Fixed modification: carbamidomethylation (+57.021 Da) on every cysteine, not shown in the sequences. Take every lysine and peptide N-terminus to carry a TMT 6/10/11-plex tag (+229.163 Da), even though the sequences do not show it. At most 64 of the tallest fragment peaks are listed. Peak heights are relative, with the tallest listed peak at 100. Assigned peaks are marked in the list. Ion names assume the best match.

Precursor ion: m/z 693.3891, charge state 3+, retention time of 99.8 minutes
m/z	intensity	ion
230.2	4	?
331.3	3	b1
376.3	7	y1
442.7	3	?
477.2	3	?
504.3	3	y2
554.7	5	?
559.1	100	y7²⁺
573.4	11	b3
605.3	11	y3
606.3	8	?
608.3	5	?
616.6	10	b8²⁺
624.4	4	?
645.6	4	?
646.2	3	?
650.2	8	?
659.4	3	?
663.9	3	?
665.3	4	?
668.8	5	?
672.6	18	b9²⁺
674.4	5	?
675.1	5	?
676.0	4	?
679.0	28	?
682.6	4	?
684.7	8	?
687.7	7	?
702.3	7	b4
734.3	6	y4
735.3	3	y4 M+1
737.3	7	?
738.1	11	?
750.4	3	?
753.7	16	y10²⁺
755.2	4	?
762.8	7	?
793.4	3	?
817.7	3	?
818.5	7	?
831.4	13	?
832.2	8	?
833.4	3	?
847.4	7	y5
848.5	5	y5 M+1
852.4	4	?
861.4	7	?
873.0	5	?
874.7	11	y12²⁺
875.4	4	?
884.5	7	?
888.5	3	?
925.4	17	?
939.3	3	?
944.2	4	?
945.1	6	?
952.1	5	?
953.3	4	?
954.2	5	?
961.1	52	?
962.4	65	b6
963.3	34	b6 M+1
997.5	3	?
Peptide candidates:
* TLEEMELRIETQK - 99%
Modified residues: only the fixed ones | Molecular formula: C84[13C]8H158N20[15N]2O29S | Monoisotopic mass: 2077.1495 Da | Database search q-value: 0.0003 | Neutral mass: 2077.145 Da | Order taken from the database: L2-E3, M5-E6, L7-R8

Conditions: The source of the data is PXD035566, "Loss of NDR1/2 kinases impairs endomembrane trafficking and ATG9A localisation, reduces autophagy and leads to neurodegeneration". The sample originates from Mus musculus. Cleavage enzyme: trypsin. MS instrument: Orbitrap Eclipse | fragmentation: CID. Fragment m/z values are accurate only to about 0.5.